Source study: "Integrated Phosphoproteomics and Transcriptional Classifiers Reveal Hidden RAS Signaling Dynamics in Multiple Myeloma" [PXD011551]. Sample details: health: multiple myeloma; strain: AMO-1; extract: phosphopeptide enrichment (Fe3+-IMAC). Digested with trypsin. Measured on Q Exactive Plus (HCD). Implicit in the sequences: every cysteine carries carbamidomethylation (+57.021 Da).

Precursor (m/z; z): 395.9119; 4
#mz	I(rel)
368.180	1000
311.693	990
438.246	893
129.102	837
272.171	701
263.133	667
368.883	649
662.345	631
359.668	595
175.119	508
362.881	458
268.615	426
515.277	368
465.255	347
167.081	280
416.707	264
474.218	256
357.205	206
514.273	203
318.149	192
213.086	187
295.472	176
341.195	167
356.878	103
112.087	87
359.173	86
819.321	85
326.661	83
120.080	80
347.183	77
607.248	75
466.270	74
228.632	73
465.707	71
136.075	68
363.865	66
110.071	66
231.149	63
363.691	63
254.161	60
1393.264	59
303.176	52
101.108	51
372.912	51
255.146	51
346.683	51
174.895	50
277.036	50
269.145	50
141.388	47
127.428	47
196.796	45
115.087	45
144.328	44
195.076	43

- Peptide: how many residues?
  Peptide length = 12 residues.

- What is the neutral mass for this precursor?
  Take the m/z, subtract 1.00728, multiply what remains by 4, and you get 1579.618 Da.

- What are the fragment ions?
  y_1 (175.119), y_2 (272.171), y_4^2 (268.615), b_4^2 (269.145), b_5^2 (326.661), y_2-H2O (254.161), y_2-NH3 (255.146), y_3-H3PO4 (341.195), y_4-H3PO4 (438.246), b_5-NH3^2 (318.149), b_6-H3PO4^2 (368.180), b_7-H3PO4^2 (416.707), b_8-H3PO4^2 (474.218), a_1 (101.108), immonium H (110.071), immonium R-NH3 (112.087)

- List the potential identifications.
  1) KDRHDT(+79.97)PDPS(+79.97)PR, probability 0.99

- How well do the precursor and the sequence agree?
  Since the calculated m/z is 395.9118, the error works out to +0.2 ppm.

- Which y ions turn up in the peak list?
  y1, y2 and y4.

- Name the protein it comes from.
  BUD13 homolog (BUD13, Q9BRD0), residues 142 to 153.

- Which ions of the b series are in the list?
  b4 and b5.